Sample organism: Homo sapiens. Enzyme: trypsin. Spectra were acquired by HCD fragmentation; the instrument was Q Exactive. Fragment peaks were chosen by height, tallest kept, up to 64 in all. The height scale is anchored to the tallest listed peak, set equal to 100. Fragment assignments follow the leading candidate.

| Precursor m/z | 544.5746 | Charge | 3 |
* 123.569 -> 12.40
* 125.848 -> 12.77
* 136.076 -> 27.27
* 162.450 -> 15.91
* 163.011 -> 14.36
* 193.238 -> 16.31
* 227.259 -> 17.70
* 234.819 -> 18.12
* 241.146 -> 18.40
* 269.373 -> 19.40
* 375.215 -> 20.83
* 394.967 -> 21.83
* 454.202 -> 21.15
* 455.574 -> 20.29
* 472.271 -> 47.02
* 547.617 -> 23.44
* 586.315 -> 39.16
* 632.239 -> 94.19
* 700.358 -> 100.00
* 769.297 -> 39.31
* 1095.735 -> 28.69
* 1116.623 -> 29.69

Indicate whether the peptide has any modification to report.
Yes, it bears a TMT 6/10/11-plex tag on the N-terminus, carbamidomethylation on C7 and carbamidomethylation on C9.

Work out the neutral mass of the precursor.
Result 1630.702 Da; calc: (m/z − 1.00728) × 3.

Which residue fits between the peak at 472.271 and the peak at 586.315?
Measured gap 114.044 versus residue mass 114.043: a match to asparagine (N).

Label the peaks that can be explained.
y4 632.239
y5 769.297
b2 472.271
b3 586.315
b4 700.358
Y immonium 136.076

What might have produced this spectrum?
  (+229.16)-NQNNYHC(+57.02)HC(+57.02)R 99%

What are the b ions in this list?
b2, b3 and b4.

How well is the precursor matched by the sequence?
theoretical_mz=544.5754; error=-1.5 ppm.